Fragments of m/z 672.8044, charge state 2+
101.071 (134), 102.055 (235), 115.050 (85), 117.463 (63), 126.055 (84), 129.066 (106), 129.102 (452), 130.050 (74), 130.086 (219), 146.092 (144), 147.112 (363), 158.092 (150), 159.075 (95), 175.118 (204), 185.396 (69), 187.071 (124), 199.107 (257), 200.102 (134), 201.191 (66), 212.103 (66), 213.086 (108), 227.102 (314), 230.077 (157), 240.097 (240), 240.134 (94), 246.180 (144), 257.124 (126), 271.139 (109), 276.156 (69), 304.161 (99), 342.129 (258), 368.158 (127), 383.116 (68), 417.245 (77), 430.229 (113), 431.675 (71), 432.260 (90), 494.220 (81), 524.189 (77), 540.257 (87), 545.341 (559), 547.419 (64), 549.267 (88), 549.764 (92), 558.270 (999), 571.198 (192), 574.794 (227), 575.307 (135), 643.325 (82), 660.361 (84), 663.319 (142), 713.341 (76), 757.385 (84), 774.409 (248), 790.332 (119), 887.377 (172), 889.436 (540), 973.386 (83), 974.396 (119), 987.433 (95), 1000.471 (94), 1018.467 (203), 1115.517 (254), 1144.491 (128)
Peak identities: 558.270 y9++, 545.341 y4+, 889.436 y7+, 129.102 y1-H2O+, 147.112 y1+, 227.102 int. PE, 342.129 int. DPE, 199.107 int. PE-CO, 1115.517 y9+, 774.409 y6+, 102.055 imm. E, 130.086 y1-NH3+, 1018.467 y8+, 571.198 b6+, 230.077 b3+, 213.086 int. DP, 1000.471 y8-H2O+, 549.764 y9-H2O++ M+1, 432.260 y3+, 549.267 y9-H2O++, 115.050 b2+, 757.385 y6-NH3+, 660.361 y5+, 276.156 y2+
Potential peptides:
#1 GGDPEDNDIREK (prob. 0.99)
PTMs: none
Formula: C53H85N17O24
Calculated mass: 1343.5953 Da
Mass error: -0.8 ppm
Bonds covered: 10 of 11
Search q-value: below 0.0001
Protein match: Mannosyl-oligosaccharide 1,2-alpha-mannosidase IB (MAN1A2, O60476)
Residues: 169-180
Residues the ladder does not order: none

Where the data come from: The sample was obtained from Homo sapiens. Experimental condition: strain: VCaP; material: prostate cancer cell line. Digestion enzyme: trypsin. Acquisition details: instrument Q Exactive Plus, fragmentation HCD.